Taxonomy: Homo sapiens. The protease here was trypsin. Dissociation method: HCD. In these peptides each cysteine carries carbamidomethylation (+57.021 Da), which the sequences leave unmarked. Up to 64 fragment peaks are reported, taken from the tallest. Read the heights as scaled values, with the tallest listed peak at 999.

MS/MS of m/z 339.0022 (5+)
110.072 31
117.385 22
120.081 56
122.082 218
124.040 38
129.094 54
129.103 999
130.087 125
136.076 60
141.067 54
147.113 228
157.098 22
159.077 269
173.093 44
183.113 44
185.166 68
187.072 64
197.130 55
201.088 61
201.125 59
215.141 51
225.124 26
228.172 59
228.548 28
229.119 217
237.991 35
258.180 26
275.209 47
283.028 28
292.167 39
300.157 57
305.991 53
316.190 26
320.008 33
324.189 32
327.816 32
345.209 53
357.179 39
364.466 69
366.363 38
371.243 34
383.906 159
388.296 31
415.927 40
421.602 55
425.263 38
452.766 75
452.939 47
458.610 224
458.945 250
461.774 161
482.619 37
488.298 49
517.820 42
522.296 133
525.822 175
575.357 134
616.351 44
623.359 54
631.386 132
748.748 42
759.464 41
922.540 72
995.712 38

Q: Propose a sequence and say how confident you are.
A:
1. LDAELVKYKDQIKK: 99%

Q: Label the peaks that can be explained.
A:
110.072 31 ?
117.385 22 ?
120.081 56 ?
122.082 218 ?
124.040 38 ?
129.094 54 ?
129.103 999 y1-H2O
130.087 125 y1-NH3
136.076 60 Imm-Y
141.067 54 ?
147.113 228 y1
157.098 22 ?
159.077 269 ?
173.093 44 ?
183.113 44 ?
185.166 68 ?
187.072 64 ?
197.130 55 ?
201.088 61 ?
201.125 59 a2
215.141 51 ?
225.124 26 ?
228.172 59 ?
228.548 28 ?
229.119 217 b2
237.991 35 ?
258.180 26 y2-NH3
275.209 47 y2
283.028 28 ?
292.167 39 ?
300.157 57 b3
305.991 53 ?
316.190 26 y5^2
320.008 33 ?
324.189 32 ?
327.816 32 ?
345.209 53 ?
357.179 39 internal DQI
364.466 69 ?
366.363 38 ?
371.243 34 ?
383.906 159 y9^3
388.296 31 y3
415.927 40 ?
421.602 55 y10^3
425.263 38 ?
452.766 75 y7-H2O^2
452.939 47 ?
458.610 224 ?
458.945 250 ?
461.774 161 y7^2
482.619 37 ?
488.298 49 y12^3
517.820 42 ?
522.296 133 b9-NH3^2
525.822 175 y8^2
575.357 134 y9^2
616.351 44 ?
623.359 54 ?
631.386 132 y5
748.748 42 ?
759.464 41 ?
922.540 72 y7
995.712 38 ?

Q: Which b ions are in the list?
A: b2 and b3.

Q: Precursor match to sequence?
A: Error in ppm: +4.8 (calculated m/z 339.0006).